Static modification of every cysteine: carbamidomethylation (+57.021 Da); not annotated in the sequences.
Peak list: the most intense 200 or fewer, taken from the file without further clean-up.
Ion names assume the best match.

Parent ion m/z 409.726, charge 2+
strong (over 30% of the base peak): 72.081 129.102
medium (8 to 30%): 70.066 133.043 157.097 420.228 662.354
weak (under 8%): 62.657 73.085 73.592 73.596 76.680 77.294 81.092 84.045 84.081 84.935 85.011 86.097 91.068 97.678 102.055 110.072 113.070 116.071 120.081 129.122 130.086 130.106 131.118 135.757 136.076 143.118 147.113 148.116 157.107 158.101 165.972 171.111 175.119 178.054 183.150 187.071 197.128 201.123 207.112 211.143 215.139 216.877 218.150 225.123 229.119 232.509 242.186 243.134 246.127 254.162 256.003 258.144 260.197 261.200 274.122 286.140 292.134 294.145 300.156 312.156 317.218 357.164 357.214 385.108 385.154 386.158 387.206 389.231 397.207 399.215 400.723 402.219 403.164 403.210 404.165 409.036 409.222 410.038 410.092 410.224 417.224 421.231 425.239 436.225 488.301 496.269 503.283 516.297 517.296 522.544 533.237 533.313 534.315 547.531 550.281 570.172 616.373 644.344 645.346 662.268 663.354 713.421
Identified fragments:
147.113	y1 +K
260.197	y2 +L
420.228	y3 +C
533.313	y4 +L
662.354	y5 +E
157.097	b2 +GV
286.140	b3 +E
130.086	y1-NH3
242.186	y2-H2O
402.219	y3-H2O
644.344	y5-H2O
129.102	a2
258.144	a3
400.723	p-H2O++
201.123	internal VE-CO
215.139	internal EL-CO
225.123	internal EL-H2O
229.119	internal VE
243.134	internal EL
246.127	internal LC-CO
274.122	internal LC
385.154	internal ELC-H2O
387.206	internal LCL
403.164	internal ELC
72.081	imm V
84.045	imm E-H2O
84.081	imm K-NH3
86.097	imm L/I
102.055	imm E
133.043	imm C(cam)
73.085	imm V isotope
130.106	a2 isotope
148.116	y1 isotope
158.101	b2 isotope
261.200	y2 isotope
386.158	internal ELC-H2O isotope
404.165	internal ELC isotope
421.231	y3 isotope
534.315	y4 isotope
645.346	y5-H2O isotope
663.354	y5 isotope
Suggested sequence: GVELCLK
Estimated confidence: very high, 99%
Mods: only the fixed ones | Bonds covered: 5 of 6 | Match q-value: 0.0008 | Precursor neutral mass: 817.437 Da
Probable co-eluting peptide: RPYVPLGEVAK [z=3] - y2 218.150, b2 254.162, y3 317.218, b3 417.224, y5 503.283, b4 516.297, y7 713.421

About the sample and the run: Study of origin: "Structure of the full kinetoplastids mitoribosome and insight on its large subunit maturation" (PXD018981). The study's record names Leishmania tarentolae and Trypanosoma cruzi cruzi. Digestion of the proteins employed trypsin. Mass spectrometer Q Exactive, fragmentation HCD.